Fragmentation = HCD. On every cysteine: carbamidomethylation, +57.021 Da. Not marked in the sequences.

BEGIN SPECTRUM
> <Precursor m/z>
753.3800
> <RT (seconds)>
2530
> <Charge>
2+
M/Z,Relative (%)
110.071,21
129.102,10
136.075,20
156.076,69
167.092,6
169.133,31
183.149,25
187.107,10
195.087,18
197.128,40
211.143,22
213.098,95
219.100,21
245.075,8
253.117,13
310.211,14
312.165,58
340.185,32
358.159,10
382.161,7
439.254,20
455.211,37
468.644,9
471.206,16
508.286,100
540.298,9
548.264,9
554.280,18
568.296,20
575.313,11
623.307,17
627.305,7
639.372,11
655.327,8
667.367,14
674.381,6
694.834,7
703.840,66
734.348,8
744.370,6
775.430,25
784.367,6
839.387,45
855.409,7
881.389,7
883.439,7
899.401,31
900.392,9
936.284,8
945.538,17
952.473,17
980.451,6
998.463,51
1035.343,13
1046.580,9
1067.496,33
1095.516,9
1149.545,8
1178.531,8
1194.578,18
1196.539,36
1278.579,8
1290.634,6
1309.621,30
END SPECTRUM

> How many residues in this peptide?
14 residues in total.

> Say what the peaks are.
156.076  y1
213.098  y2
312.165  y3
508.286  y5
623.307  y6
839.387  y8
952.473  y9
1067.496  y10
1196.539  y11
1309.621  y12
703.840  y13++
197.128  b2
310.211  b3
439.254  b4
554.280  b5
667.367  b6
883.439  b8
998.463  b9
1095.516  b10
1194.578  b11
195.087  y2-H2O
734.348  y7-H2O
1178.531  y11-H2O
694.834  y13-H2O++
980.451  b9-H2O
169.133  a2
639.372  a6
744.370  prec-H2O++
183.149  internal PL-CO
211.143  internal PL
245.075  internal ED
340.185  internal PLE
358.159  internal LED
455.211  internal PLED
568.296  internal PLEDL
655.327  internal PLEDLS
110.071  Imm-H

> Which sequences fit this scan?
VPLEDLSEDPVVGH (90%)

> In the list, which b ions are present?
b2, b3, b4, b5, b6, b8, b9, b10 and b11.

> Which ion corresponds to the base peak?
What appears at m/z 508.286 is y5, namely the last 5 residues (PVVGH), charge 1+.